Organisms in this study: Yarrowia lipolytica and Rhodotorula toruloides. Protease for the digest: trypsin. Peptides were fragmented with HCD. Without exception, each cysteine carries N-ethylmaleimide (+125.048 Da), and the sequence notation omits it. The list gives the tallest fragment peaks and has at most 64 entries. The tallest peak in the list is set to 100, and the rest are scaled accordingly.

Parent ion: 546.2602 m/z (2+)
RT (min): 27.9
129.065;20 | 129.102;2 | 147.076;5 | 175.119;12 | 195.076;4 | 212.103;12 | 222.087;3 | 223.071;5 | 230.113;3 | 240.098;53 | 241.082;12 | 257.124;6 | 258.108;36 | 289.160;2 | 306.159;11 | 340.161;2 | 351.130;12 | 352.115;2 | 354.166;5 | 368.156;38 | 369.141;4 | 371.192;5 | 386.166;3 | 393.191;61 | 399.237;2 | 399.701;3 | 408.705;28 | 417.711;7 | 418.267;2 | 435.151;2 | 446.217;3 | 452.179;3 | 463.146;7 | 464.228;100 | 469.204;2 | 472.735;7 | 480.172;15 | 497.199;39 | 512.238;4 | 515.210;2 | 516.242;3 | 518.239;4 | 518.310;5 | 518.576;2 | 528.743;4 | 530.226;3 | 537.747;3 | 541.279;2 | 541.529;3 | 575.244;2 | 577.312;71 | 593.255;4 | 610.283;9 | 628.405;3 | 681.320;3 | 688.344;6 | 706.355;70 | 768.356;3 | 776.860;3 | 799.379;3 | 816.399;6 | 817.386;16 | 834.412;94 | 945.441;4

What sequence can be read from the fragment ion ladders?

With m/z 546.2602 and charge 2+, the precursor has a neutral mass of 1090.506 Da.

Take water plus a proton (19.018) as the start and read the y series from the C-terminus:
y1 175.119: +156.101 = R
y2 306.159: +131.040 = M
y3 393.191: +87.032 = S
y4 464.228: +71.037 = A
y5 577.312: +113.084 = L/I
y6 706.355: +129.043 = E
y7 834.412: +128.057 = Q
MH+ minus the last y ion: 257.10 = perhaps A + W, or E + Q (order unknown)

b series, read from the N-terminus, starting from a proton (1.007):
b2 258.108: +257.101 = perhaps A + W, or E + Q (order unknown)
b3 386.166: +128.058 = Q
b4 515.210: +129.044 = E

Combined: <257.101>QELASMR. These steps give only the mass of each gap. Read L as L or I.

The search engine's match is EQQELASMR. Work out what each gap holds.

EQ accounts for the 257.101 gap (calc. 257.101).
Total: 1090.508 Da calculated, 1090.506 Da from the precursor.

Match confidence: confident, 99%
Peak assignments: 175.119 = y1+ | 230.113 = a2+ | 240.098 = b2-H2O+ | 241.082 = b2-NH3+ | 257.124 = internal-QQ | 258.108 = b2+ | 289.160 = y5++ | 306.159 = y2+ | 368.156 = b3-H2O+ | 369.141 = b3-NH3+ | 371.192 = internal-QEL | 386.166 = b3+ | 393.191 = y3+ | 408.705 = y7-H2O++ | 417.711 = y7++ | 446.217 = y4-H2O+ | 464.228 = y4+ | 472.735 = y8-H2O++ | 497.199 = b4-H2O+ | 515.210 = b4+ | 537.747 = precursor-NH3++ | 577.312 = y5+ | 610.283 = b5-H2O+ | 681.320 = b6-H2O+ | 688.344 = y6-H2O+ | 706.355 = y6+ | 768.356 = b7-H2O+ | 816.399 = y7-H2O+ | 817.386 = y7-NH3+ | 834.412 = y7+ | 945.441 = y8-NH3+